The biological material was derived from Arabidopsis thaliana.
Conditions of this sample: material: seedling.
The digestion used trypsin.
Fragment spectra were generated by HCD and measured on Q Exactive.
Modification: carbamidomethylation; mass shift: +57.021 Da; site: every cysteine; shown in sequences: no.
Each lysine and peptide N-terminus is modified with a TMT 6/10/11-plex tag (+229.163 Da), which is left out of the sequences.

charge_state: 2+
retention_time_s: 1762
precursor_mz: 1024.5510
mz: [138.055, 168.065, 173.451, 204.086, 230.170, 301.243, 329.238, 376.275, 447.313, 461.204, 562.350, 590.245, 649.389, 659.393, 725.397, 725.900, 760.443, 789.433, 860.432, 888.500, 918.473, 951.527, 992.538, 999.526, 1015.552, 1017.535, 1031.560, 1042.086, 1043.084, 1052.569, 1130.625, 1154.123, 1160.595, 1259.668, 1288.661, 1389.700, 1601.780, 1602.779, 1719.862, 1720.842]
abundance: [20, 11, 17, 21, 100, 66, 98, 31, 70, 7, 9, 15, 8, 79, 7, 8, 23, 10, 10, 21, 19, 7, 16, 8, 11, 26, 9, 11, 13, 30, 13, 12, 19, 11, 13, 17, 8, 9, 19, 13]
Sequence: VPSFEELEQTPDAK
Confidence in the match: 0.99
Mods: only the fixed ones
Molecular formula: C86[13C]8H148N18[15N]2O30
Theoretical neutral mass: 2047.0879 Da
Share of listed intensity explained: 78%
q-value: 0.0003
Order not fixed by the main ion series: P2-E5, P11-D12
Assigned peaks: whole tag 230.170, a1 301.243, b1 329.238, y1 376.275, y2 447.313, int. PSFE 461.204, int. PSFEE 590.245, y4 659.393, y5 760.443, b5 789.433, y13^2 860.432, y6 888.500, b6 918.473, y7-H2O 999.526, p-H2O^2 1015.552, y7 1017.535, b7 1031.560, y8 1130.625, b8 1160.595, y9 1259.668, b9 1288.661, b10 1389.700, b12 1601.780, b12 iso1 1602.779, y13 1719.862